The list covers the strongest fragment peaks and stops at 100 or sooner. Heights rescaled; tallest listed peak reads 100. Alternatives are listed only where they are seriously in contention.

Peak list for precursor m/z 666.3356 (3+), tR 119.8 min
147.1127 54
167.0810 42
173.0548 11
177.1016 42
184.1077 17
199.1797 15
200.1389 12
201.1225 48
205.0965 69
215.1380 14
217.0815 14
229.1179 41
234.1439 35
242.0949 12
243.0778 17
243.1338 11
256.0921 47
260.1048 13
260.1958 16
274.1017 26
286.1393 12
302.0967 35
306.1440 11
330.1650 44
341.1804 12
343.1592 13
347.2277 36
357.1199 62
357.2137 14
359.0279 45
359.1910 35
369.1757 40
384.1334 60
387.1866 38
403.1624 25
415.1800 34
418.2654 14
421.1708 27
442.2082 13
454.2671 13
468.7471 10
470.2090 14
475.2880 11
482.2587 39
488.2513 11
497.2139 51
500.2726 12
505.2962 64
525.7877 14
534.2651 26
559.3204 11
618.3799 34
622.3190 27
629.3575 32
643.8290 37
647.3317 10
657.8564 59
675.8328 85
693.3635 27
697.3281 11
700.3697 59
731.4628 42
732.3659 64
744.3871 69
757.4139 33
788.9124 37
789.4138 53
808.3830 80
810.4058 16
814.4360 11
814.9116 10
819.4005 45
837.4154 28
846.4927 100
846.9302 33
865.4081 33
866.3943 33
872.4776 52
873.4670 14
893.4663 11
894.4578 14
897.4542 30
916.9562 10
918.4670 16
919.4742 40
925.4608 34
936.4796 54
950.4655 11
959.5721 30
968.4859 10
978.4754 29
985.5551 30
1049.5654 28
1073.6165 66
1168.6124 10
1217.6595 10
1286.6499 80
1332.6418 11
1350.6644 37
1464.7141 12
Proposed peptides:
  FGTDLLGDELKDAM[+15.9949]QSLK, confident
Elemental formula: C86H141N21O31S
Theoretical neutral mass: 1995.9823 Da
Mass error: +1.3 ppm
Explained intensity: 48%
Bonds covered: 15 of 17
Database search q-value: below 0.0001
Protein: Tetraspanin (MEDL_50303, A0A8S3TW53)
Species: Mytilus edulis
Order taken from the database: G7-E9
Fragment matches:
- 147.1127: y1
- 177.1016: a2
- 205.0965: b2
- 256.0921: internal GTD-18
- 260.1958: y2
- 274.1017: internal GTD
- 286.1393: internal LGD
- 302.0967: internal GDE
- 306.1440: b3
- 330.1650: internal TDL
- 347.2277: y3
- 357.2137: internal LKD
- 387.1866: internal GTDL
- 403.1624: b4-18
- 415.1800: internal LGDE
- 421.1708: b4
- 468.7471: y8(2+)
- 475.2880: y4
- 622.3190: y5
- 629.3575: y6-64
- 643.8290: y12-64(2+)
- 647.3317: b6
- 675.8328: y12(2+)
- 693.3635: y6
- 700.3697: y13-64(2+)
- 732.3659: y13(2+)
- 744.3871: y7-64
- 788.9124: y14(2+)
- 789.4138: y14(2+) 13C
- 808.3830: y7
- 837.4154: y15-18(2+)
- 872.4776: y8-64
- 893.4663: y17-64(2+)
- 918.4670: y8-18
- 925.4608: y17(2+)
- 936.4796: y8
- 1049.5654: y9
- 1286.6499: y12-64
- 1332.6418: y12-18
- 1350.6644: y12

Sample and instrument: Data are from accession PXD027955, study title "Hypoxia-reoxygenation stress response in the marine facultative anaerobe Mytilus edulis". The sample material stems from Mytilus edulis. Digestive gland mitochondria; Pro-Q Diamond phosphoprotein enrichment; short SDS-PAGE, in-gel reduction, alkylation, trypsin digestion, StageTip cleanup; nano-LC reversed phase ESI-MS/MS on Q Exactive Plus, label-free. Sample details: material: digestive gland mitochondria; extract: phosphoprotein enrichment; treatment: normoxic control. Peptides were generated by digestion with trypsin.